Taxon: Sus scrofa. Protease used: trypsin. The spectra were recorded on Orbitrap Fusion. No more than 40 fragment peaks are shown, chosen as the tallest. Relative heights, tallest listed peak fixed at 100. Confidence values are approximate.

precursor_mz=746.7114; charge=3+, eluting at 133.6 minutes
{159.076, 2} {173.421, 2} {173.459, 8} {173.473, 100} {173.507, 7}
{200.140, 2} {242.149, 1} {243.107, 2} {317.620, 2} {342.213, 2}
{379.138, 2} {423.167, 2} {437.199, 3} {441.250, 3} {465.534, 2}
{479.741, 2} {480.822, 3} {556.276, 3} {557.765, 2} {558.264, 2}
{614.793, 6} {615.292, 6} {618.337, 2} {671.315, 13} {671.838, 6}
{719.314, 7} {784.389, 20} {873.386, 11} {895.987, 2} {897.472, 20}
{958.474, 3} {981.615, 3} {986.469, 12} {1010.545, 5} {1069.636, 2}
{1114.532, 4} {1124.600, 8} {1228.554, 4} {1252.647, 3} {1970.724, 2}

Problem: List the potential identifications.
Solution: DAFDRNPGLQNLLLDDFFK (confidence 0.99)

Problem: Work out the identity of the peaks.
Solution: 441.250 y3; 556.276 y4; 671.315 y5; 784.389 y6; 897.472 y7; 1010.545 y8; 1124.600 y9; 1252.647 y10; 719.314 b6; 873.386 b8; 437.199 b8 2+; 986.469 b9; 1114.532 b10; 557.765 b10 2+; 1228.554 b11; 614.793 b11 2+; 159.076 a2; 958.474 a9; 242.149 internal LQ; 243.107 internal QN; 558.264 b10 2+ 13C; 615.292 b11 2+ 13C

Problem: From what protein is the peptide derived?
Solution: 6-phosphogluconate dehydrogenase, decarboxylating (PGD, P14332), residues 145 to 163; the same sequence is also encoded elsewhere (other genes: 7).